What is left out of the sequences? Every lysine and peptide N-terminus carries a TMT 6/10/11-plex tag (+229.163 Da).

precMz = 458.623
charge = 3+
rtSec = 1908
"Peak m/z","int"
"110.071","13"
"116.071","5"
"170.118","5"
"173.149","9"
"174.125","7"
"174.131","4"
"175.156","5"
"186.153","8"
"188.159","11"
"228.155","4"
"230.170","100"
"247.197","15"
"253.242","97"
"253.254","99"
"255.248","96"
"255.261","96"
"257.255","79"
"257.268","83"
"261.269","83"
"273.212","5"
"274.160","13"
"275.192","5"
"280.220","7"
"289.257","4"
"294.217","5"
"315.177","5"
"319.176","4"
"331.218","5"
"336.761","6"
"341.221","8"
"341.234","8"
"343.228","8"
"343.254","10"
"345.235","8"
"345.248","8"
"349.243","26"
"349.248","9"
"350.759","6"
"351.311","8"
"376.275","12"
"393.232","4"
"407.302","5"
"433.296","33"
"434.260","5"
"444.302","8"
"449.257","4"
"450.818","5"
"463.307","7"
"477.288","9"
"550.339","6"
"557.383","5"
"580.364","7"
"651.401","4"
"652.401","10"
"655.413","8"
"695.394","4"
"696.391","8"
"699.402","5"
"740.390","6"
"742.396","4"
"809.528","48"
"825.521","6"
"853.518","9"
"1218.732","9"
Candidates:
1) KILSPSDR (90%)
Elemental formula: C55[13C]8H110N14[15N]2O17; Calculated mass: 1372.8444 Da; Cleavages seen: 4 of 7; Neutral mass: 1372.847 Da; Order not fixed by the main ion series: P5-R8
Assignments: 294.217 is b(1)^2+; 350.759 is b(2)^2+; 407.302 is b(3)^2+; 450.818 is b(4)^2+; 230.170 is whole tag

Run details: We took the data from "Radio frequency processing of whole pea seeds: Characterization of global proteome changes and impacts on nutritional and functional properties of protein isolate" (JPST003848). The analysed material came from Lathyrus oleraceus subsp. oleraceus. Sample conditions: material: seed protein isolate. Protein digestion was performed with trypsin. Mass spectrometer used: Q Exactive.